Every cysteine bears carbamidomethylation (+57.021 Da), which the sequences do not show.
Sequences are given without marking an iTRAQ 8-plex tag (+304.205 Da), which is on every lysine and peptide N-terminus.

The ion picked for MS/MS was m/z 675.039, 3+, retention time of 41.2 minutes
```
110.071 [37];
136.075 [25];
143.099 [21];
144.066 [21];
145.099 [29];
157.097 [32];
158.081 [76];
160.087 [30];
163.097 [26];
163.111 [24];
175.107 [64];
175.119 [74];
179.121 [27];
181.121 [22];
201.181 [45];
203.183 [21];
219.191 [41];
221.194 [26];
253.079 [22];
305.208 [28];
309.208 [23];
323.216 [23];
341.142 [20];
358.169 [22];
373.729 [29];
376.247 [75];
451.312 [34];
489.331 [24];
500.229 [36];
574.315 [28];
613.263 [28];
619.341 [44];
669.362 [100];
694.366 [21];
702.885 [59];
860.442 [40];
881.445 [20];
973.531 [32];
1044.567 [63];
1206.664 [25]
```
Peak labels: 175.119 y1, 619.341 y5, 881.445 y7, 309.208 b2^2, 373.729 b3^2, 702.885 b8^2, 694.366 b8-NH3^2, 669.362 prec-NH3^3
Peptide candidates:
1) RREPWLFDTETLR, 90%
Modifications: only the fixed ones
Molecular formula: C84[13C]7H143N26[15N]O25
Share of listed intensity explained: 26%
Cleavages seen: 5 of 12
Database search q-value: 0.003
Source protein: Glucosidase II subunit alpha (C7M84_001073, A0A3R7PRD0)
Species: Penaeus vannamei
Observed mass: 2022.095 Da
Order taken from the database: R1-R2, P4-L6, F7-D8, T9-L12

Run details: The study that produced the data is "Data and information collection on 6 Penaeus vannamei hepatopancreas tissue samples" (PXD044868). The origin of the sample is Penaeus vannamei. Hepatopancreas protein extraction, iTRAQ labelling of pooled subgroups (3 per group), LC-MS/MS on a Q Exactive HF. Sample conditions: material: hepatopancreas; treatment: white spot syndrome virus infection; time: 12 h post infection. Proteolytic enzyme: trypsin. The spectra were recorded on Q Exactive HF.